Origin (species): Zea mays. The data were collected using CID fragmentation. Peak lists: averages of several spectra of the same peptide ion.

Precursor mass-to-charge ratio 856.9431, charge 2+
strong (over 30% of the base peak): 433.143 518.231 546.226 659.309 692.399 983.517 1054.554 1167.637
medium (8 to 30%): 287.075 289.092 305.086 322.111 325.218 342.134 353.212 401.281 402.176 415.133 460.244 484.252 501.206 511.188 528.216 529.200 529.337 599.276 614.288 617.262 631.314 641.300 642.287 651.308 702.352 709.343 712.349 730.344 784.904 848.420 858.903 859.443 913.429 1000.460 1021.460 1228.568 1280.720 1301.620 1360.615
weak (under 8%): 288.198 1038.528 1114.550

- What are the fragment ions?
  y2 288.20, y3 401.28, y4 529.34, y5 692.40, y7 983.52, y8 1054.55, y9 1167.64, y10 1280.72, y12++ 784.90, b3 305.09, b4 433.14, b5 546.23, b6 659.31, b7 730.34, b9 1021.46, b3-H2O 287.08, b4-H2O 415.13, b5-H2O 528.22, b5-NH3 529.20, b6-H2O 641.30, b6-NH3 642.29, a5 518.23, a6 631.31, a7 702.35, prec-NH3++ 848.42, int C[Carbamidomethyl]Q 289.09, int C[Carbamidomethyl]QI 402.18

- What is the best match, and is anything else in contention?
  GSC[Carbamidomethyl]QIIAQYYQLIR
Match confidence: 0.99
Other contenders: none in contention

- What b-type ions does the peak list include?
  b3, b4, b5, b6, b7 and b9.

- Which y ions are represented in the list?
  y2, y3, y4, y5, y7, y8, y9, y10 and y12.

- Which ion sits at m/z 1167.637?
  m/z 1167.637 is identified as y9, representing the last 9 residues (IAQYYQLIR), charge 1+.